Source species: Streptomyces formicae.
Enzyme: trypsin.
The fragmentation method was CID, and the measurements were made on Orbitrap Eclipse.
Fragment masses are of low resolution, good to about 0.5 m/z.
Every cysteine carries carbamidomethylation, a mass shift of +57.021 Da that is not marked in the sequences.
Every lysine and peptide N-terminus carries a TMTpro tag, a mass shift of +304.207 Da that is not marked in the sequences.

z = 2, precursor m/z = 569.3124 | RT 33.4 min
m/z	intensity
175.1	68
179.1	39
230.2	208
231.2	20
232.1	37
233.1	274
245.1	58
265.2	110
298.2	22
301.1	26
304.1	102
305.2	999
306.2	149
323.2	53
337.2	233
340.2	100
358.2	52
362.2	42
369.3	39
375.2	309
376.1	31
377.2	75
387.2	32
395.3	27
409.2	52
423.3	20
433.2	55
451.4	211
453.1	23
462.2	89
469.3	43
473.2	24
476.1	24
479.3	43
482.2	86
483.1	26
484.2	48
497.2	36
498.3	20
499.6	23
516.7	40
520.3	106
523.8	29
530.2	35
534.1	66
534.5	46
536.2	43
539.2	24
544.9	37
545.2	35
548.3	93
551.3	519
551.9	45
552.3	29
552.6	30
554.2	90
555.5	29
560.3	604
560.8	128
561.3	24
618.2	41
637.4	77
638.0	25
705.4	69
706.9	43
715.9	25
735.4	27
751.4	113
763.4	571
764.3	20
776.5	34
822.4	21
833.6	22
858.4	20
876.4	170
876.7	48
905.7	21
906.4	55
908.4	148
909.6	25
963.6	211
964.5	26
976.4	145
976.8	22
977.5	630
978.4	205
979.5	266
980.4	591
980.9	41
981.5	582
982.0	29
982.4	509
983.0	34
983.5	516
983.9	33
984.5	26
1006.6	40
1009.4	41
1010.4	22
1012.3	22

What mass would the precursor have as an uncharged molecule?
The expression (m/z − 1.00728) × 2 evaluates to 1136.610 Da.

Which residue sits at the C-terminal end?
Arginine, written R.

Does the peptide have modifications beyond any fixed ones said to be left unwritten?
No, there is none to report.

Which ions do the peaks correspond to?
{"y(1)": 175.1, "y(3)": 375.2, "y(6)": 618.2, "y(7)": 705.4, "b(1)": 362.2, "b(2)": 433.2, "b(3)": 520.3, "b(6)": 763.4, "b(7)": 876.4, "b(8)": 963.6, "y(2)-NH3": 245.1, "y(3)-NH3": 358.2, "b(7)-H2O": 858.4, "precursor-H2O^2+": 560.3, "y(3) 13C": 376.1, "b(6) 13C": 764.3, "b(8) 13C": 964.5}

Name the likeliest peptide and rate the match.
GASGGELSR
Posterior probability: 0.99

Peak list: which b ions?
b1, b2, b3, b6, b7 and b8.